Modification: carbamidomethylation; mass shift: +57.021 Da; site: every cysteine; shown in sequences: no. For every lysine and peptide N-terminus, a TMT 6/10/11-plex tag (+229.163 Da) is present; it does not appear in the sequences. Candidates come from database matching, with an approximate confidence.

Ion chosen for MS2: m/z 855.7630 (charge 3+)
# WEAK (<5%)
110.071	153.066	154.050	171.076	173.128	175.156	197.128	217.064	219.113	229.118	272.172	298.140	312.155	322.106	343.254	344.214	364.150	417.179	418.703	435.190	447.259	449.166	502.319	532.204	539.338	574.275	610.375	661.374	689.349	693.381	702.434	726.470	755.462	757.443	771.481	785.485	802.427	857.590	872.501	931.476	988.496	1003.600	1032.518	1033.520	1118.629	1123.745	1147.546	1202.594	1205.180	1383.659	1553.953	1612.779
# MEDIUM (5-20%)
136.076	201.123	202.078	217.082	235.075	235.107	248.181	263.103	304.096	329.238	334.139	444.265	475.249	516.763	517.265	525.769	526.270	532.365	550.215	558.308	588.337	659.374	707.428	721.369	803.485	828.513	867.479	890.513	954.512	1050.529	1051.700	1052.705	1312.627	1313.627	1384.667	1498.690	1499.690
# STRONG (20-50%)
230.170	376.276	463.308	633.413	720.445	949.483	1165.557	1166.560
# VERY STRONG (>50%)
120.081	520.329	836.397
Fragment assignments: {"376.276": "y1 +K", "463.308": "y2 +S", "520.329": "y3 +G", "633.413": "y4 +I", "720.445": "y5 +S", "867.479": "y6 +M[Oxidation]", "954.512": "y7 +S", "329.238": "b1 +V", "444.265": "b2 +D", "558.308": "b3 +N", "721.369": "b4 +Y", "836.397": "b5 +D", "949.483": "b6 +I", "1050.529": "b7 +T", "1165.557": "b8 +D", "1312.627": "b9 +F", "1383.659": "b10 +A", "1498.690": "b11 +D", "502.319": "y3-18", "702.434": "y5-18", "803.485": "y6-64", "890.513": "y7-64", "1003.600": "y8-64", "1118.629": "y9-64", "931.476": "b6-18", "1032.518": "b7-18", "1147.546": "b8-18", "693.381": "a4", "173.128": "int LS-28", "201.123": "int LS", "217.064": "int SM[Oxidation]-18", "217.082": "int TD", "219.113": "int FA", "229.118": "int DI", "235.075": "int SM[Oxidation]", "235.107": "int DF-28", "263.103": "int DF", "304.096": "int SM[Oxidation]S-18", "322.106": "int SM[Oxidation]S", "334.139": "int DFA", "364.150": "int TDF", "435.190": "int TDFA", "449.166": "int DFAD", "120.081": "imm(F)", "136.076": "imm(Y)", "230.170": "tag ion", "1033.520": "b7-18 iso1", "1166.560": "b8 iso1", "1313.627": "b9 iso1", "1384.667": "b10 iso1", "1499.690": "b11 iso1"}
Peptide call: VDNYDITDFADLSM[Oxidation]SIGSK
Est. probability: 99%
Mods: oxidation on M14
Calculated mass: 2564.2722 Da
Mass error: -2.0 ppm
Intensity explained: 76%
Bonds covered: 18 of 18
Protein match: PDZ domain-containing protein (EU348_12490, A0A411DNM0)
Neutral mass: 2564.267 Da
Residues the ladder does not order: none

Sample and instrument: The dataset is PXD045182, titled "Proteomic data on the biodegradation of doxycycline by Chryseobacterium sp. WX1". Derived from Chryseobacterium sp. P567. Sample conditions: strain: WX1; material: cells; time: 24 h; medium: doxycycline degradation medium. Proteolysis: trypsin. The peptide ions were fragmented by HCD; the mass spectrometer was Orbitrap Exploris 480.